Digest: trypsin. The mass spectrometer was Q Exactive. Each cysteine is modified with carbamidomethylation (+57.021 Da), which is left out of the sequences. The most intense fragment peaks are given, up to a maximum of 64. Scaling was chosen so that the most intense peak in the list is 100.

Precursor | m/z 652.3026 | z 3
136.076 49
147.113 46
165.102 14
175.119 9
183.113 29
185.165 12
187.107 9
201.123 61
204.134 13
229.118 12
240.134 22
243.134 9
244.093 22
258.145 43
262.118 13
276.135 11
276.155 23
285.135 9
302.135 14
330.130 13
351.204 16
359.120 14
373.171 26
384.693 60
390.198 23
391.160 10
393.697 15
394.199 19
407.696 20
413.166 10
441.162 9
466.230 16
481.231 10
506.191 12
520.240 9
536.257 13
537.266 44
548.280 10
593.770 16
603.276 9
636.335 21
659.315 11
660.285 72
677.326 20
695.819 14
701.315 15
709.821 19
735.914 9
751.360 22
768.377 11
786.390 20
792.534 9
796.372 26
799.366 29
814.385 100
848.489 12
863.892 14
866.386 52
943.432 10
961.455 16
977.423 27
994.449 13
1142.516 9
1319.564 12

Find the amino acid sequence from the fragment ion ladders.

The precursor has m/z 652.3026 and charge 3+, which gives a neutral mass of 1953.886 Da.

For the y series, read from the C-terminus and start from water plus a proton (19.018):
y1 147.113: +128.095 = K
y2 276.155: +129.042 = E
y3 390.198: +114.043 = N
y4 537.266: +147.068 = F
y5 636.335: +99.069 = V
y6 751.360: +115.025 = D
y7 866.386: +115.026 = D
y8 994.449: +128.063 = Q
Remainder from the last y ion to MH+: 960.44 = a gap of unknown composition

Starting from a proton (1.007), the b series reads from the N-terminus:
b2 229.118: +228.111 = a mass that would fit D + L/I, or E + V, or M + P
b4 548.280: +319.162 = a mass that would fit R + Y
b5 677.326: +129.046 = E
b6 814.385: +137.059 = H
b7 961.455: +147.070 = F
b? 1319.564: +358.109 = a gap of unknown composition

From these steps alone: [gap 228.111][gap 319.162]EHFQDDVFNEK.

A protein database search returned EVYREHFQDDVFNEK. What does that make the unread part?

- EV: calculated 228.111, observed 228.111
- YR: calculated 319.164, observed 319.162
Peptide mass: 1953.886 Da (calculated).

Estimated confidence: confident
Matched peaks: 147.113 y1 | 276.155 y2 | 390.198 y3 | 537.266 y4 | 636.335 y5 | 751.360 y6 | 866.386 y7 | 994.449 y8 | 863.892 y13^2 | 229.118 b2 | 548.280 b4 | 677.326 b5 | 814.385 b6 | 407.696 b6^2 | 961.455 b7 | 481.231 b7^2 | 1319.564 b10 | 660.285 b10^2 | 709.821 b11^2 | 258.145 y2-H2O | 373.171 y3-NH3 | 520.240 y4-NH3 | 977.423 y8-NH3 | 659.315 b5-H2O | 796.372 b6-H2O | 536.257 b8-H2O^2 | 593.770 b9-H2O^2 | 201.123 a2 | 786.390 a6 | 244.093 int. QD | 262.118 int. FN | 276.135 int. FQ | 285.135 int. HF | 330.130 int. DDV | 359.120 int. QDD | 391.160 int. FQD | 506.191 int. FQDD | 136.076 Y immonium